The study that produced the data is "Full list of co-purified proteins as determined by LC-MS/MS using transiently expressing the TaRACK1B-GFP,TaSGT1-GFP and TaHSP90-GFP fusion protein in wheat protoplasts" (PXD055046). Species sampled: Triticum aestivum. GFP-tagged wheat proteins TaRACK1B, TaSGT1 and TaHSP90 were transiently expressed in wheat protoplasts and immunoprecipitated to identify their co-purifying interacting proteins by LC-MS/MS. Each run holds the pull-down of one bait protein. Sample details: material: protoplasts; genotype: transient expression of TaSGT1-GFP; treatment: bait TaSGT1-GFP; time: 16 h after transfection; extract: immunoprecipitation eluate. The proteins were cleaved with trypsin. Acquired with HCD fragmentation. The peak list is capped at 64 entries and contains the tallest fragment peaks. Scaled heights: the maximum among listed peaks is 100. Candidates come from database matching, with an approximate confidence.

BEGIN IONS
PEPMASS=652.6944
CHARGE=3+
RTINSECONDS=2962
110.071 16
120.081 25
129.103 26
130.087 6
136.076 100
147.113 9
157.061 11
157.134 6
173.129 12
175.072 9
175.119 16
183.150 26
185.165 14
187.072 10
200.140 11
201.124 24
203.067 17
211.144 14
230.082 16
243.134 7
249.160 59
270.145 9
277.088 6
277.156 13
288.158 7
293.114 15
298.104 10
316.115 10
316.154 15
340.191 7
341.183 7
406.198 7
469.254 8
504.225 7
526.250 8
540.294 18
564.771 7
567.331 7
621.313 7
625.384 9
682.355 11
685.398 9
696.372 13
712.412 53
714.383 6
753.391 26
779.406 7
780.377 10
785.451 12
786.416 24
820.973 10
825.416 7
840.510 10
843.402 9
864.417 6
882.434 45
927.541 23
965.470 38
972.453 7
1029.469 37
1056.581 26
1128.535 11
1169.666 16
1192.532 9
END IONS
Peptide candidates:
1) SDLASLSLLESKPLNNVR | confident
Calculated mass: 1955.0688 Da
Mass error: -3.8 ppm
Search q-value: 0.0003
Protein match: Glutamyl-tRNA(Gln) amidotransferase subunit A, chloroplastic/mitochondrial (GATA, A0A7H4LPP3)
Species: Triticum aestivum
Observed mass: 1955.061 Da
Residues whose order the peaks leave open: S1-D2, S5-L6, S7-L8, P13-V17
Peak labels: 175.07 a2; 175.12 y1; 203.07 b2; 288.16 a3; 316.15 b3; 685.40 y12^2; 712.41 y6; 785.45 y14^2; 820.97 y15^2; 840.51 y7; 927.54 y8; 1056.58 y9; 1169.67 y10